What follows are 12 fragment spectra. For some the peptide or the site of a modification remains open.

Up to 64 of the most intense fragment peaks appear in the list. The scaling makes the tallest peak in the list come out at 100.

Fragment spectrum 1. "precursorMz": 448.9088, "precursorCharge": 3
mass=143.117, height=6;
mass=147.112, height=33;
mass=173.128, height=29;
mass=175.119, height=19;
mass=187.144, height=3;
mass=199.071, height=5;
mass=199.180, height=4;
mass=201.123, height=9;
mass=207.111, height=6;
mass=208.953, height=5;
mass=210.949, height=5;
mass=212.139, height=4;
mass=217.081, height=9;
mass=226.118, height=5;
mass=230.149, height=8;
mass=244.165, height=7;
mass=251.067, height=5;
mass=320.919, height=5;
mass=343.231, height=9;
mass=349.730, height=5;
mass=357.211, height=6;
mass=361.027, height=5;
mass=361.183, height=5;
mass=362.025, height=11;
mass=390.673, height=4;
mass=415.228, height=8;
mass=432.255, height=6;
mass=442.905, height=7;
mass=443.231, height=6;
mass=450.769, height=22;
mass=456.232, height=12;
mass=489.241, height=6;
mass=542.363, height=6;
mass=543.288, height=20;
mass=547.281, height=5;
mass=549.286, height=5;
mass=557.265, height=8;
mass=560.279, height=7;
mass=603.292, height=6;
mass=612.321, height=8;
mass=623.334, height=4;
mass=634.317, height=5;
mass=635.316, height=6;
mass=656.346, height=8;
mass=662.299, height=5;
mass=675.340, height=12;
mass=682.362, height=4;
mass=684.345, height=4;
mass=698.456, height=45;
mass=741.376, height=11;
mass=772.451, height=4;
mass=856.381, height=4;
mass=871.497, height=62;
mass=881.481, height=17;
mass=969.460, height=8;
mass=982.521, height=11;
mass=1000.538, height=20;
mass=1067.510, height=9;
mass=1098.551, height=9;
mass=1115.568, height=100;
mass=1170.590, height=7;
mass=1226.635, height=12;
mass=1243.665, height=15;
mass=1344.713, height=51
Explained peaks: -
Top candidate: not identified

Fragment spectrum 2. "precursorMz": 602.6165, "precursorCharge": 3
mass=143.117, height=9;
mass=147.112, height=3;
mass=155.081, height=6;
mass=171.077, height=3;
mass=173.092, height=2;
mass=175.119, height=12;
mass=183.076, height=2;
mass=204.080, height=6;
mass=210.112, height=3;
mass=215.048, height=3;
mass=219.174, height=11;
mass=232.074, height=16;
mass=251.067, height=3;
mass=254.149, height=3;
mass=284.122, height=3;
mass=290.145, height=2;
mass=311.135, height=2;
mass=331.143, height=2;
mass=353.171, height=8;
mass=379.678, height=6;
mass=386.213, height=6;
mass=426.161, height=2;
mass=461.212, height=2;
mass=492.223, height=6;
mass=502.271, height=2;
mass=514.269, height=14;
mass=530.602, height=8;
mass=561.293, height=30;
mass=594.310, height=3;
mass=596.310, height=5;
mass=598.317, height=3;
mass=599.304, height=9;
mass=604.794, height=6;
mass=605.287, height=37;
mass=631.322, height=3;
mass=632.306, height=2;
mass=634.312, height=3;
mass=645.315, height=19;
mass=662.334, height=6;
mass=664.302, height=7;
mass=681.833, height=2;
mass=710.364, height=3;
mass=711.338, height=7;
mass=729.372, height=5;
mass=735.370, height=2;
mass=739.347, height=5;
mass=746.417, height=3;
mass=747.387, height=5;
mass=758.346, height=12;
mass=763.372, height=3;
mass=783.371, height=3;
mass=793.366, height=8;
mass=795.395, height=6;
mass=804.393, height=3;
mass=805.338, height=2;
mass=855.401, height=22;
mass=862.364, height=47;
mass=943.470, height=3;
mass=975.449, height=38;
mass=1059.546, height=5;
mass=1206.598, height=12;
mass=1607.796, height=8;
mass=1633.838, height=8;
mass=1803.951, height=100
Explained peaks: -
Top candidate: no confident match

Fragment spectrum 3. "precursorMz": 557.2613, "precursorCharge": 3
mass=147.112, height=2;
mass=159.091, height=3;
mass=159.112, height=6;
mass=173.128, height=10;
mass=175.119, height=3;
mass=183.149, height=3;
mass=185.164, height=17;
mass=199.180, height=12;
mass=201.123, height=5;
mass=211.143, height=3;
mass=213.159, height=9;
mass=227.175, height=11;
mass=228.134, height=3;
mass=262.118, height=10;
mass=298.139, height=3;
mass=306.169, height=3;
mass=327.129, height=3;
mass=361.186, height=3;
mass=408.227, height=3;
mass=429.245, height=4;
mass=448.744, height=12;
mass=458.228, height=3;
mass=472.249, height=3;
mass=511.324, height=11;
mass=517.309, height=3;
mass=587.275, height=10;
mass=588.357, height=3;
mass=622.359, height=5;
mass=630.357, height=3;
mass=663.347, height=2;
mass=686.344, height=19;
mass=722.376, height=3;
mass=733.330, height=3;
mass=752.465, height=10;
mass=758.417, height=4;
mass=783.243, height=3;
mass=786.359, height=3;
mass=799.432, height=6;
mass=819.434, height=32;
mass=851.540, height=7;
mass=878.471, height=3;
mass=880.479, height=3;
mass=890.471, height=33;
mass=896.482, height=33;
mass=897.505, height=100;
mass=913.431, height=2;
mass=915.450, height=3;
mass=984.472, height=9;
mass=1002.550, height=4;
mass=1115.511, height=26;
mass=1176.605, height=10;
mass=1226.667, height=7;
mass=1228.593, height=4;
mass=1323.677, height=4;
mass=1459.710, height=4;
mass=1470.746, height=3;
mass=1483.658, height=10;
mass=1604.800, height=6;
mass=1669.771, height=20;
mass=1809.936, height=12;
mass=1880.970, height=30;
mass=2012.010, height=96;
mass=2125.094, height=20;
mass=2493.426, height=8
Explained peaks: 175.119 is y1; 517.309 is y4; 588.357 is y5; 1002.550 is y9; 1483.658 is y13; 783.243 is b7; 733.330 is y13-H2O++; 298.139 is b3-H2O; 159.112 is a2; 1669.771 is precursor
Top candidate: SVEDAQDVSLALTQR, carrying a calcium ion in place of two protons (+37.947 Da) at an undetermined site
How sure: about even

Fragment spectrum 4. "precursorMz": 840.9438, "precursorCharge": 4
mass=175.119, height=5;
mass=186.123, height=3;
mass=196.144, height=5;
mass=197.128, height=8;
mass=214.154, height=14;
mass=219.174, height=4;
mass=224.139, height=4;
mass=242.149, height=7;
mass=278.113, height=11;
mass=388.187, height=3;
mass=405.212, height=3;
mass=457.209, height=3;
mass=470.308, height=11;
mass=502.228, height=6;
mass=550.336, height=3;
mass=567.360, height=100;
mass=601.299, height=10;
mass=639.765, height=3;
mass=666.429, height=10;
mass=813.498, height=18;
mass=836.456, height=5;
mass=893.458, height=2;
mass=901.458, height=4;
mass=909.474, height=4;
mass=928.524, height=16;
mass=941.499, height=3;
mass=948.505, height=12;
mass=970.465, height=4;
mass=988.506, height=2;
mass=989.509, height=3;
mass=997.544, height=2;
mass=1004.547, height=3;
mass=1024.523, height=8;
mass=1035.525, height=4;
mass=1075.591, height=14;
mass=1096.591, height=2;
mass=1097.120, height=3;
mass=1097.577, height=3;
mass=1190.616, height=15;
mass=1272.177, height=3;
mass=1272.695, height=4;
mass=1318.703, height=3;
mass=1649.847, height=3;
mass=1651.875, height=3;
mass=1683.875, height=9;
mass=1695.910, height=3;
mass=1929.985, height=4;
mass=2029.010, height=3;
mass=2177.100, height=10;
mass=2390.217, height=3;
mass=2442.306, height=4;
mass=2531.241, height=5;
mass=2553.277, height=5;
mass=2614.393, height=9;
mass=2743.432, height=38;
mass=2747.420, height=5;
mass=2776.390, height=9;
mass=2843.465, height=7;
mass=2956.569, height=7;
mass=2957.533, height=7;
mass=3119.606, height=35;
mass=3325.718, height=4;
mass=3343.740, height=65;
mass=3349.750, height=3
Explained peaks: -
Top candidate: not identified

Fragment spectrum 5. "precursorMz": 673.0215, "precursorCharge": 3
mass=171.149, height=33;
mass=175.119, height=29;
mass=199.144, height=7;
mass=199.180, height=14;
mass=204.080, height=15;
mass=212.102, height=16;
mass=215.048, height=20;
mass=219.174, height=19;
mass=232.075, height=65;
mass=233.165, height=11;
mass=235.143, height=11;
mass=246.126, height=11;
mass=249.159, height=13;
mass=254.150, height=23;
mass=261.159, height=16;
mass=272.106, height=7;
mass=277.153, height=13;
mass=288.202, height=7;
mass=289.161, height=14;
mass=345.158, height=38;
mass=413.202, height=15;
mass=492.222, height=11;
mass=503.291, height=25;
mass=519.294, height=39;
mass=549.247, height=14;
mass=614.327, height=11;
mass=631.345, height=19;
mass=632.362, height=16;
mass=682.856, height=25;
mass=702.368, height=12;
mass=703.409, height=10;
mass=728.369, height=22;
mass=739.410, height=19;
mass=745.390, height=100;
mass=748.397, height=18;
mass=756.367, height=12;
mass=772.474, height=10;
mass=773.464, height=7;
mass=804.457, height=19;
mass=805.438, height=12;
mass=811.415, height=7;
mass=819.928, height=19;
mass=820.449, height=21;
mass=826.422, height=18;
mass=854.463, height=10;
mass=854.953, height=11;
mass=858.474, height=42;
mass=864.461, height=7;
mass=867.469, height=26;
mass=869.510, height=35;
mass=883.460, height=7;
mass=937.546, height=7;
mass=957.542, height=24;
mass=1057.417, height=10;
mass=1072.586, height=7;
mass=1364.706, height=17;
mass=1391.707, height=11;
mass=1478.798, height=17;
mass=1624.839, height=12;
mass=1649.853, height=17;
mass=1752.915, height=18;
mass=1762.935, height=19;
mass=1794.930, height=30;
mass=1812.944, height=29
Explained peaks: -
Top candidate: no reliable match

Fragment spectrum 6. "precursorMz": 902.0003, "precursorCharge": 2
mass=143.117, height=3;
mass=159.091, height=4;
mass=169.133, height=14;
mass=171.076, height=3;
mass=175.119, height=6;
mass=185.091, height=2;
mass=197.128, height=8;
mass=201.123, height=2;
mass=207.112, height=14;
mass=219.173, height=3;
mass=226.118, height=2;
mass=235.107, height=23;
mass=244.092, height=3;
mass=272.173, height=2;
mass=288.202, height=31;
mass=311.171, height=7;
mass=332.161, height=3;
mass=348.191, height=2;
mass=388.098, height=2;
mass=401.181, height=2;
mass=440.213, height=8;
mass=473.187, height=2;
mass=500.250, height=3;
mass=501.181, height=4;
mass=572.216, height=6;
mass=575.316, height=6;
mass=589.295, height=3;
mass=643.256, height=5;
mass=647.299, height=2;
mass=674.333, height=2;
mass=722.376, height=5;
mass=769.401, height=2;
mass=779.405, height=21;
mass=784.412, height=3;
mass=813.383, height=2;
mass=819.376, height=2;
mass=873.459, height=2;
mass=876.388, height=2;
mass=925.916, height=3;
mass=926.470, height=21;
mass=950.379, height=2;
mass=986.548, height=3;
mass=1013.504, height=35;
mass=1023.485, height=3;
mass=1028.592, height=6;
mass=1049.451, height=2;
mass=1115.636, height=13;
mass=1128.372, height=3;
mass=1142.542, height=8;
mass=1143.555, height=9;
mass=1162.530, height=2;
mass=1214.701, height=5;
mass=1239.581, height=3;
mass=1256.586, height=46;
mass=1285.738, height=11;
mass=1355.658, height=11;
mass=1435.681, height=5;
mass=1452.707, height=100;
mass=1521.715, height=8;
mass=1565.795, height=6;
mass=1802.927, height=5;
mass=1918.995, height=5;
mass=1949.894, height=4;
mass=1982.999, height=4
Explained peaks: 1028.592 is y9; 1115.636 is y10; 1214.701 is y11; 1285.738 is y12; 185.091 is b2; 332.161 is b3; 589.295 is b6; 401.181 is b4-H2O; 500.250 is b5-H2O
Top candidate: SPFSVAVSPSLDLSKIK(fo)
How sure: less likely

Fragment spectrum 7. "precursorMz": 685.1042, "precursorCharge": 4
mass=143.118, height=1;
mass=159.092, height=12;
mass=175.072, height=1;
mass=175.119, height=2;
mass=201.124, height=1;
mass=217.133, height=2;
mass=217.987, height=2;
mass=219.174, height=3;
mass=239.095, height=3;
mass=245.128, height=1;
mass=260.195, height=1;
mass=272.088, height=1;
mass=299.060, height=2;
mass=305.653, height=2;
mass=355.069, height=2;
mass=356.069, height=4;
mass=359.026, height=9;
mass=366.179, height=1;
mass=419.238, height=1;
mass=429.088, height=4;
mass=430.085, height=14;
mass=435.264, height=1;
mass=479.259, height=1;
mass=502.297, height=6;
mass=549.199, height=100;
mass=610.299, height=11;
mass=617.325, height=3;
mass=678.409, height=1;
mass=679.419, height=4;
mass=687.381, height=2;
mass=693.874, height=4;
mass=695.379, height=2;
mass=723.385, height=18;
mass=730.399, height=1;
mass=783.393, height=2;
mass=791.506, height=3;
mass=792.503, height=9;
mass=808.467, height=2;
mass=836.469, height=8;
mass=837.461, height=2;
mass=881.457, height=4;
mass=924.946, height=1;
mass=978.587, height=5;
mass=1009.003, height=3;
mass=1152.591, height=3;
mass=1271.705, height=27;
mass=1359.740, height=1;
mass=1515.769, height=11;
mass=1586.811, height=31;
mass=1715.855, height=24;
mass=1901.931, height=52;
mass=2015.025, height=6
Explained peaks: 175.119 is y1; 502.297 is y4; 617.325 is y5; 1271.705 is y11; 693.874 is y12++; 1515.769 is y13; 1586.811 is y14; 1715.855 is y15; 1901.931 is y16; 2015.025 is y17; 245.128 is b2; 610.299 is b5; 305.653 is b5++; 723.385 is b6; 836.469 is b7; 217.133 is a2; 808.467 is a7; 366.179 is int(LDH); 479.259 is int(LDHL); 159.092 is imm. W
Top candidate: PFLDHLIWEAEDTRGQVLDVVER
How sure: almost certain
Elemental formula: C123H189N33O38 | From protein: Laminin subunit beta-2 (LAMB2, P55268) | Species: Homo sapiens | Residues whose order the peaks leave open: P1-F2, L3-H5, T13-L18, V20-E22

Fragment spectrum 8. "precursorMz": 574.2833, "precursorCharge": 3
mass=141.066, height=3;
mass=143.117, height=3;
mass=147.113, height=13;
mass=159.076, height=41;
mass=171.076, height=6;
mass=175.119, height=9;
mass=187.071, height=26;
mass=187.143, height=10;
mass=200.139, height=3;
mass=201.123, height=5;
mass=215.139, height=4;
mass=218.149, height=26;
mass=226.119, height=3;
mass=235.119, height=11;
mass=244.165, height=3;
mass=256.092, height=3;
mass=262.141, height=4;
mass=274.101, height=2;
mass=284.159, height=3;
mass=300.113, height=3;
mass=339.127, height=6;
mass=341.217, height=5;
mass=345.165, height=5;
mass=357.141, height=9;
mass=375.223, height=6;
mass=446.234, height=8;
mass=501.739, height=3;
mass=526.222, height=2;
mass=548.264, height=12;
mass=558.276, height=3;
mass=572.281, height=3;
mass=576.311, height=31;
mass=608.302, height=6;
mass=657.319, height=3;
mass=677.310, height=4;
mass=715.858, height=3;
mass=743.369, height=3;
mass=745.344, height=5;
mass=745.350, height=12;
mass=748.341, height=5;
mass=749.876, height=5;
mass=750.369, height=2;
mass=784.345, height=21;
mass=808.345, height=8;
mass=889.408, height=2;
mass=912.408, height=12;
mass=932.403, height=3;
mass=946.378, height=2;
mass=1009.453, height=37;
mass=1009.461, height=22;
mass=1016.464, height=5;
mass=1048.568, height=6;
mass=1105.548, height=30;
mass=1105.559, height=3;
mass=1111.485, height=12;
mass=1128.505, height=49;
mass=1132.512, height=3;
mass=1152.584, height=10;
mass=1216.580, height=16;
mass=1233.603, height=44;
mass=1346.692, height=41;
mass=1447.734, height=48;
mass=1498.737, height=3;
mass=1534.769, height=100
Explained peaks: 147.113 is y1; 218.149 is y2; 548.264 is y6; 677.310 is y7; 748.341 is y8; 1105.548 is y11; 1233.603 is y12; 1346.692 is y13; 1447.734 is y14; 1534.769 is y15; 187.071 is b2; 274.101 is b3; 200.139 is y2-H2O; 201.123 is y2-NH3; 1216.580 is y12-NH3; 608.302 is y12-H2O++; 715.858 is y14-NH3++; 256.092 is b3-H2O; 357.141 is b4-H2O; 657.319 is b13-H2O++; 159.076 is a2; 187.143 is int(TL-CO); 215.139 is int(TL)
Top candidate: DASTLQSQK(me)AEGTGDAK
How sure: highly likely
Elemental formula: C69H117N21O30 | From protein: High mobility group nucleosome-binding domain-containing protein 4 (HMGN4, O00479) | Species: Homo sapiens | Residues whose order the peaks leave open: D1-A2, S7-K9, G12-D15

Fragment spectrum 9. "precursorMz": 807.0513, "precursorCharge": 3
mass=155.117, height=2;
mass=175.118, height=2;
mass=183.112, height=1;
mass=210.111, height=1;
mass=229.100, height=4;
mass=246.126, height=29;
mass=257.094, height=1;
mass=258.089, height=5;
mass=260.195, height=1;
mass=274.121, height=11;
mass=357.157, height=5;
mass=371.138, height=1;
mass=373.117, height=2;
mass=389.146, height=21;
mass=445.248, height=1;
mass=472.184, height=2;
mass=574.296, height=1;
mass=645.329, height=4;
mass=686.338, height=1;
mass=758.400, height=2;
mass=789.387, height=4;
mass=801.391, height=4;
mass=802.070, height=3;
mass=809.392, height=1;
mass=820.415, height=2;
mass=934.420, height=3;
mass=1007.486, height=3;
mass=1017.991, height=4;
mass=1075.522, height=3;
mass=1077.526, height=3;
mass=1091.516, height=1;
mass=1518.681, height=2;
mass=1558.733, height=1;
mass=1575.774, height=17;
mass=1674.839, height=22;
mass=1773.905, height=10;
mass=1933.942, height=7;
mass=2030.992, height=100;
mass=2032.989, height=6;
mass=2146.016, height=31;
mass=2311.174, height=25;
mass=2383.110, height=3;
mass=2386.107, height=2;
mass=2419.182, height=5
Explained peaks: 260.195 is y2; 1575.774 is y13; 1674.839 is y14; 1773.905 is y15; 1933.942 is y16; 2030.992 is y17; 2146.016 is y18; 274.121 is b2; 389.146 is b3; 1558.733 is y13-NH3; 1007.486 is y17-NH3++; 371.138 is b3-H2O; 246.126 is a2; 258.089 is int(PC(cam)); 357.157 is int(PC(cam)V); 373.117 is int(DPC(cam)); 472.184 is int(DPC(cam)V)
Top candidate: C(cam)LDPC(cam)VVSEENMNK(me)NNIQLK
How sure: less likely
Also possible: C(cam)LDPC(cam)VVSE(me)ENMNKNNIQLK, less likely; C(cam)LDPC(cam)VVSEE(me)NMNKNNIQLK, less likely

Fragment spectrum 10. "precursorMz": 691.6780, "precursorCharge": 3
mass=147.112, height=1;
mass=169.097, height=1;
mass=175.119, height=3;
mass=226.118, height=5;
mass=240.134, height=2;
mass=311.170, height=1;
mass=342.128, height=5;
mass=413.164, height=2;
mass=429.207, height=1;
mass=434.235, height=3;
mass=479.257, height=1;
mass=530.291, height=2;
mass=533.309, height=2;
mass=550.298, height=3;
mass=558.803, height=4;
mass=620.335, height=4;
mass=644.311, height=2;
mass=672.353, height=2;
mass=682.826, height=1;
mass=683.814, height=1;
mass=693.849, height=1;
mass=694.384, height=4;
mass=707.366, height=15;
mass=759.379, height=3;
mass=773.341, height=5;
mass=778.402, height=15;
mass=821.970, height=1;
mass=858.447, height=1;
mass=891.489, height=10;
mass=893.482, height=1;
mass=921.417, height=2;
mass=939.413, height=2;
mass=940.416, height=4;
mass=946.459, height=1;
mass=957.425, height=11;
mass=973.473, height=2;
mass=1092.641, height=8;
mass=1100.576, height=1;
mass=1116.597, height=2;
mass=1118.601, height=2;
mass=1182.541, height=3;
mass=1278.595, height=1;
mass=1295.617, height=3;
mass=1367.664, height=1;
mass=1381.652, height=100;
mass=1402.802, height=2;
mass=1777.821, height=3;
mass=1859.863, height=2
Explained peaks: 175.119 is y1; 434.235 is y4; 533.309 is y5; 620.335 is y6; 707.366 is y7; 778.402 is y8; 891.489 is y9; 1116.597 is y11; 558.803 is y11++; 429.207 is b4; 773.341 is b7; 957.425 is b9; 1182.541 is b11; 1295.617 is b12; 939.413 is b9-H2O; 1278.595 is b12-NH3
Top candidate: KANN(deam)SQEPSPQLASSVASTR
How sure: about even
Also possible: KAN(deam)NSQEPSPQLASSVASTR, about even
From protein: PDZ and LIM domain protein 5 (PDLIM5, Q96HC4) | Species: Homo sapiens

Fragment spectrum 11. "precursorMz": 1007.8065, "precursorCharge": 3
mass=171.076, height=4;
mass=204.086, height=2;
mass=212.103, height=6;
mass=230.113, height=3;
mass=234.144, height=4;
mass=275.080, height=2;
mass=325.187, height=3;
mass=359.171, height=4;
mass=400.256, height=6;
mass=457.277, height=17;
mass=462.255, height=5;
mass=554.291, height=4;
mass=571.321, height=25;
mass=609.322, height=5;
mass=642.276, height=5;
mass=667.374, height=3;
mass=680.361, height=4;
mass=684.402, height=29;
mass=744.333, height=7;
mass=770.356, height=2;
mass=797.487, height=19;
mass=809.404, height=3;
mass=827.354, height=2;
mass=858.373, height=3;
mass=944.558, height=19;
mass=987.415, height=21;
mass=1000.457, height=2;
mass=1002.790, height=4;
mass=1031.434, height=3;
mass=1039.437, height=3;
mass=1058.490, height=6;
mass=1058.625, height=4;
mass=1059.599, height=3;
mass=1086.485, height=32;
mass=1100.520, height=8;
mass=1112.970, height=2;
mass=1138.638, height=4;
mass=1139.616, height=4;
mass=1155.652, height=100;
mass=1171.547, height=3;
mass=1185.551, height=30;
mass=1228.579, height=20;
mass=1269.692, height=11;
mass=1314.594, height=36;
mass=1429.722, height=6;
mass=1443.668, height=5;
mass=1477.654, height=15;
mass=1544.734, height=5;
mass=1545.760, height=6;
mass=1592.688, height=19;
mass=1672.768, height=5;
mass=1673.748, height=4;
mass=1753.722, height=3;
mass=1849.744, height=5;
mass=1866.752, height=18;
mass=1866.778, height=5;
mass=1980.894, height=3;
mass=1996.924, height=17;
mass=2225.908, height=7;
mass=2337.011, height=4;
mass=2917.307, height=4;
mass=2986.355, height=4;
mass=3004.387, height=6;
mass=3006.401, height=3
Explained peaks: 400.256 is y3; 457.277 is y4; 571.321 is y5; 684.402 is y6; 797.487 is y7; 944.558 is y8; 1155.652 is y10; 1269.692 is y11; 1429.722 is y12; 744.333 is b6; 858.373 is b7; 987.415 is b8; 1086.485 is b9; 1185.551 is b10; 1314.594 is b11; 1477.654 is b12; 1592.688 is b13; 1866.752 is b15; 1039.437 is b17++; 1112.970 is b18++; 554.291 is y5-NH3; 667.374 is y6-NH3; 1849.744 is b15-NH3; 1058.490 is a9; 212.103 is int(NP); 275.080 is int(C(cam)N); 359.171 is int(PNF)
Top candidate: KEEYGHNEVVEYDC(cam)NPNFIINGPK(fo)K
How sure: highly likely
Elemental formula: C133H197N35O44S | From protein: Complement factor H-related protein 5 (CFHR5, Q9BXR6) | Species: Homo sapiens | Residues whose order the peaks leave open: K1-H6, P16-N17, P23-K25

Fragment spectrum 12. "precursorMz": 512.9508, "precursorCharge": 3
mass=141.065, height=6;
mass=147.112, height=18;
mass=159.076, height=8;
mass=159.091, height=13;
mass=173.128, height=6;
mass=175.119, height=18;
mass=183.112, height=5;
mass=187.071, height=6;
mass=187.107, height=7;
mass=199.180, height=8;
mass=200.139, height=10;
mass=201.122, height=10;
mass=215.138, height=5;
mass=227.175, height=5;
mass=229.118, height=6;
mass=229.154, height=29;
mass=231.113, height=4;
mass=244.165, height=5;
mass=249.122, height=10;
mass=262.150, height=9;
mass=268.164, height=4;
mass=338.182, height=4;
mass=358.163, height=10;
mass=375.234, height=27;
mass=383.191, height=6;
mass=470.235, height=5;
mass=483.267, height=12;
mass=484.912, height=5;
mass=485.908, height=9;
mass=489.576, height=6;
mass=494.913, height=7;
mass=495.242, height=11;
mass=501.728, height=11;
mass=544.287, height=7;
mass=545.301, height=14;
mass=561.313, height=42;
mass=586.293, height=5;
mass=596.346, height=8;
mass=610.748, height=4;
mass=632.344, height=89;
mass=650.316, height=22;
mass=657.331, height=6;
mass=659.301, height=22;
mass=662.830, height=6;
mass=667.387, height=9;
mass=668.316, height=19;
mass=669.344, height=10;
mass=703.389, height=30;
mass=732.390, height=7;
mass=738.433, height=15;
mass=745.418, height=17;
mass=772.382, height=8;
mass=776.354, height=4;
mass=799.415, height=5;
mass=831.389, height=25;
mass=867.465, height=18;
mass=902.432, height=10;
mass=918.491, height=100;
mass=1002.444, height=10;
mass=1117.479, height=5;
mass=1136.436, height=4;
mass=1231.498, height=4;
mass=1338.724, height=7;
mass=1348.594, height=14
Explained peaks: -
Top candidate: not identified

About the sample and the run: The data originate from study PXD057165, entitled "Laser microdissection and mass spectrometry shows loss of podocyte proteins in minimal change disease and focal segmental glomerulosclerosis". The biological source of the sample is Homo sapiens. Cleaved with trypsin. Mass spectrometer used: Q Exactive.